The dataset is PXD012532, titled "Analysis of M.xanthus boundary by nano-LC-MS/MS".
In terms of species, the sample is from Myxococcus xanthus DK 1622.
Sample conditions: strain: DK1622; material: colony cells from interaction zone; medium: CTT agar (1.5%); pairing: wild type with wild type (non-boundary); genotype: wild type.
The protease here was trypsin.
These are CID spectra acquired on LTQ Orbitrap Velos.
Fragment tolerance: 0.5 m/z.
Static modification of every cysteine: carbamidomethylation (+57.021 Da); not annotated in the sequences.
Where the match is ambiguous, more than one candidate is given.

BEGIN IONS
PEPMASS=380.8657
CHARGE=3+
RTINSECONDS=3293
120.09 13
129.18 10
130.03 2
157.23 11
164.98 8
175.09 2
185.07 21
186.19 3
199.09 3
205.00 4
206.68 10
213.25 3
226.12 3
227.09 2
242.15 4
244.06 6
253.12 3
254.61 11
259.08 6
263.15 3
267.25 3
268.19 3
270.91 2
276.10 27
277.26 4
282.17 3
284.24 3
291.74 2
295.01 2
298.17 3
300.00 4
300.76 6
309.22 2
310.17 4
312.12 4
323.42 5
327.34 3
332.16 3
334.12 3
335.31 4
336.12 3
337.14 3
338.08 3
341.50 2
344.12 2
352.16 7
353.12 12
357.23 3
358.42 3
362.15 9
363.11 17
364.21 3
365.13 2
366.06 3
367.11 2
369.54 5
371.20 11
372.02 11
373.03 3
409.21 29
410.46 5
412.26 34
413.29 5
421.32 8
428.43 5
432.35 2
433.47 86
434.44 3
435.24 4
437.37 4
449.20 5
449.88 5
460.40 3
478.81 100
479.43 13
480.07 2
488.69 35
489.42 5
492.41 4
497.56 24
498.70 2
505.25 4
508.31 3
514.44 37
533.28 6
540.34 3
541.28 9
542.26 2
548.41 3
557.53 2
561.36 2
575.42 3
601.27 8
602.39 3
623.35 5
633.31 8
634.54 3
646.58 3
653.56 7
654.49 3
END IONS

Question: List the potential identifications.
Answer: LADAFDVPHR (secure)

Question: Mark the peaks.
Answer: 478.81 y8^2+ | 514.44 y9^2+ | 412.26 y7-H2O^2+ | 409.21 y3 | 185.07 b2 | 120.09 immonium F | 353.12 b4-H2O | 371.20 b4 | 254.61 y4^2+ | 633.31 b6 | 623.35 y5 | 508.31 y4 | 175.09 y1

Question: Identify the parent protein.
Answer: Retron Mx162 reverse transcriptase (P23072), residues 128 to 137.